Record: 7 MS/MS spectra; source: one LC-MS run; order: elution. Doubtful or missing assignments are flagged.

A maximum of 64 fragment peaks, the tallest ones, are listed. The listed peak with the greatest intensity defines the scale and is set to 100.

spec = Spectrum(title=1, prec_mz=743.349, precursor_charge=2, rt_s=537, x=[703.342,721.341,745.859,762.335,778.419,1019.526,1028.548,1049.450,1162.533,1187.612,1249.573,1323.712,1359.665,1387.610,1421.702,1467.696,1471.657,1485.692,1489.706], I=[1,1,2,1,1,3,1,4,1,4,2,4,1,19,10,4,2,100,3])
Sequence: RLS[Phospho]GGAVPSASM[Oxidation]TR
Match confidence: 25%
Fragment matches: 703.342 = b7-H2O; 721.341 = b7; 1485.692 = precursor

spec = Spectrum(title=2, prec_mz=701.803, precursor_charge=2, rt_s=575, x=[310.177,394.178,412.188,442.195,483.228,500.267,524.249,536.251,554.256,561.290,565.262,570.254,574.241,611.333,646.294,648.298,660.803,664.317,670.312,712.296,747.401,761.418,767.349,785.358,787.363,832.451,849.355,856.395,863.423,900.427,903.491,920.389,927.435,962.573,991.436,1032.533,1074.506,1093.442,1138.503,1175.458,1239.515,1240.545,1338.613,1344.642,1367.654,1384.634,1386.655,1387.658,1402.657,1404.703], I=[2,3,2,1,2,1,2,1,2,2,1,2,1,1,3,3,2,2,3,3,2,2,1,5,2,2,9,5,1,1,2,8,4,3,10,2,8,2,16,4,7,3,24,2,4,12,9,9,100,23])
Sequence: YTFAAHM[Oxidation]D[Dehydrated]GTYK
Match confidence: 45%
Alternative assignments: YTFAAHM[Oxidation]DGT[Dehydrated]YK [40%]
The site of the modification is ambiguous.
Fragment matches for the first candidate: 310.177 = y2; 394.178 = b3-H2O; 412.188 = b3; 483.228 = b4; 536.251 = b5-H2O; 554.256 = b5; 565.262 = y5; 648.298 = y6-CH4SO; 712.296 = y6; 785.358 = y7-CH4SO; 849.355 = y7; 856.395 = y8-CH4SO; 920.389 = y8; 927.435 = y9-CH4SO; 991.436 = y9; 1074.506 = y10-CH4SO; 1093.442 = b10; 1138.503 = y10

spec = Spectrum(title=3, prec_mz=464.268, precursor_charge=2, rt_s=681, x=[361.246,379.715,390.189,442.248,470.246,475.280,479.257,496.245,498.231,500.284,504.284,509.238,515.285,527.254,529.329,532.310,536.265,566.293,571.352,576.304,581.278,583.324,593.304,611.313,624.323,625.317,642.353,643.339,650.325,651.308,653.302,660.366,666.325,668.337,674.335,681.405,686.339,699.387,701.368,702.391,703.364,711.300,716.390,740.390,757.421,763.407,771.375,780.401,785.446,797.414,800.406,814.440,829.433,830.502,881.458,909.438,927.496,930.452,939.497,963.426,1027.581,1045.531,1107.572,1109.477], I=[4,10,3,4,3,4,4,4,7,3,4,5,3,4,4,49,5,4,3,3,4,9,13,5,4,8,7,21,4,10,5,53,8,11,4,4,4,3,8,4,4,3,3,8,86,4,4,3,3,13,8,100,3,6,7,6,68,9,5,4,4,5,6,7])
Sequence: LGPQGNTIK
Match confidence: 99%
Chemical formula: C40H70N12O13 | Calculated mass: 926.5185 Da | Backbone bonds with an ion: 7 of 8
Fragment matches: 361.246 = y3; 475.280 = y4; 498.231 = internal PQGNT; 515.285 = y5-NH3; 532.310 = y5; 611.313 = internal PQGNTI; 642.353 = y6-H2O; 643.339 = y6-NH3; 650.325 = b7-H2O; 651.308 = b7-NH3; 660.366 = y6; 668.337 = b7; 740.390 = y7-NH3; 757.421 = y7; 763.407 = b8-H2O; 797.414 = y8-NH3; 814.440 = y8

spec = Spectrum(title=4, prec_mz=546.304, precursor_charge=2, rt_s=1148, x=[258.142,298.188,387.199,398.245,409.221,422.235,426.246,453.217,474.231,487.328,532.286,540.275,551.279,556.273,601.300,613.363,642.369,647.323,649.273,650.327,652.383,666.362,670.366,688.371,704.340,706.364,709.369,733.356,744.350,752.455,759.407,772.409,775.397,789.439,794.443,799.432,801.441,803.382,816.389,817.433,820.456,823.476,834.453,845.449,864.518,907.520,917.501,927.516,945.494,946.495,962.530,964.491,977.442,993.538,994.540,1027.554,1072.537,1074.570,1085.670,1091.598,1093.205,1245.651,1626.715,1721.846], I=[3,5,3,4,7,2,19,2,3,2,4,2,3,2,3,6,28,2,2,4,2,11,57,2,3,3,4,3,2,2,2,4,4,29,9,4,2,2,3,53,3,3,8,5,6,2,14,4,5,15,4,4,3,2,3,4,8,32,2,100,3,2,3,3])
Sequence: [Formyl]-LRQPFFQK
Match confidence: 75%
Fragment matches: 258.142 = y2-NH3; 298.188 = b2; 409.221 = b6++; 422.235 = y3; 426.246 = b3; 642.369 = a5; 666.362 = y5; 670.366 = b5; 789.439 = a6; 799.432 = b6-H2O; 817.433 = b6; 917.501 = a7; 945.494 = b7; 1091.598 = precursor

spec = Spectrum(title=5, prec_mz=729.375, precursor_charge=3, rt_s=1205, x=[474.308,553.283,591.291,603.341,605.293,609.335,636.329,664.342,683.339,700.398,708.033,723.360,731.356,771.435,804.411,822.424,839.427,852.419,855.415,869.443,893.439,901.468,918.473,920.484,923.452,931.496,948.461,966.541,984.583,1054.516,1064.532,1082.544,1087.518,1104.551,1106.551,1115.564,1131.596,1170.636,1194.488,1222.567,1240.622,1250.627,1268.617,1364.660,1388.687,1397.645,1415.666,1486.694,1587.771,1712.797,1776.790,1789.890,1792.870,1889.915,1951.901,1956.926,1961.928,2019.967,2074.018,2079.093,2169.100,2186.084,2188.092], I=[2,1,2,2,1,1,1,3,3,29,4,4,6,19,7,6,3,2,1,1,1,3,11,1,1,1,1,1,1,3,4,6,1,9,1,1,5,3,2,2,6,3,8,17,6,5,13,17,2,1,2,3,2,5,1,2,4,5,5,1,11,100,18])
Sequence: RKS[Phospho]LVGTPYWM[Oxidation]APEVISR
Match confidence: 60%
Alternative assignments: RKSLVGT[Phospho]PYWM[Oxidation]APEVISR [10%]
The site of the modification is ambiguous.
Fragment matches for the first candidate: 474.308 = y4; 603.341 = y5; 664.342 = b5; 700.398 = y6; 708.033 = precursor-CH4SO+++; 723.360 = precursor-H2O+++; 771.435 = y7; 804.411 = b7-H2O; 822.424 = b7; 901.468 = b8-H2O; 918.473 = y8; 1064.532 = b9-H2O; 1082.544 = b9; 1087.518 = y9-NH3; 1104.551 = y9; 1170.636 = b10-H3PO4; 1240.622 = a10; 1250.627 = b10-H2O; 1268.617 = b10; 1364.660 = y11; 1397.645 = b11-H2O; 1415.666 = b11; 1486.694 = b12; 1712.797 = b14; 2186.084 = precursor

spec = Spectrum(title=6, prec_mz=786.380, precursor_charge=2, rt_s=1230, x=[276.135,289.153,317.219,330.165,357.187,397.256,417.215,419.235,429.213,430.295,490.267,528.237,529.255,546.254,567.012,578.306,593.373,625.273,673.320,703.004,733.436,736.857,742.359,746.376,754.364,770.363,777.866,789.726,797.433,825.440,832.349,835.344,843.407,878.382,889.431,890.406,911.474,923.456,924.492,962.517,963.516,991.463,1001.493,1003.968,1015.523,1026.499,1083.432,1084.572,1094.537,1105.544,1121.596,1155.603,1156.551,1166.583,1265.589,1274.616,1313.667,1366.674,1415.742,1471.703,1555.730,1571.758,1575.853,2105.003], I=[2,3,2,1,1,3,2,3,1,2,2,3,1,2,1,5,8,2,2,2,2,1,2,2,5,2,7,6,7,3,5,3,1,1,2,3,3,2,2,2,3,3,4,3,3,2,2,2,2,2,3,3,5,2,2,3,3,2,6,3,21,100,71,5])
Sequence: [Formyl]-LFQEDNGM[Oxidation]PVHLK
Match confidence: 40%
Fragment matches: 289.153 = b2; 397.256 = y3; 417.215 = b3; 528.237 = b4-H2O; 546.254 = b4; 593.373 = y5; 733.436 = y7-CH4SO; 777.866 = precursor-NH3++; 797.433 = y7; 832.349 = b7; 911.474 = y8; 1026.499 = y9; 1265.589 = y11-H2O; 1366.674 = y12-CH4SO

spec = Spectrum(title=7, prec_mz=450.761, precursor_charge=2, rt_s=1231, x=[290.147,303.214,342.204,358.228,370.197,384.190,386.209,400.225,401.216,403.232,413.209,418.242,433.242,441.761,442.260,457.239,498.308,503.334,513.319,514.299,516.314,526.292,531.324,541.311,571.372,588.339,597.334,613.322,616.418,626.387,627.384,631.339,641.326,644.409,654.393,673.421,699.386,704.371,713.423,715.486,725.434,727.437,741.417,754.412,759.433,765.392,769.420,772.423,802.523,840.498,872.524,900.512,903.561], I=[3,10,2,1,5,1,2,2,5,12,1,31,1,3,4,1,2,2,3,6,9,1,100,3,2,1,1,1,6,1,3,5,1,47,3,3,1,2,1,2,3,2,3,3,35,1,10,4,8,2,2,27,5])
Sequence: [Formyl]-IDLLDRK
Match confidence: 85%
Chemical formula: C39H69N11O13 | Calculated mass: 899.5076 Da | Backbone bonds with an ion: 6 of 6
Fragment matches: 303.214 = y2; 342.204 = a3; 370.197 = b3; 400.225 = y3-H2O; 401.216 = y3-NH3; 418.242 = y3; 441.761 = precursor-H2O++; 513.319 = y4-H2O; 514.299 = y4-NH3; 531.324 = y4; 627.384 = y5-NH3; 644.409 = y5; 741.417 = y6-H2O; 754.412 = b6; 759.433 = y6; 900.512 = precursor

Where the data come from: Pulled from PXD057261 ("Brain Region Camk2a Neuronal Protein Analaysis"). Species sampled: Mus musculus. Conditions of this sample: extract: BONCAT-labelled protein enrichment (DBCO beads). The proteins were cleaved with trypsin. For these measurements the instrument was timsTOF Pro.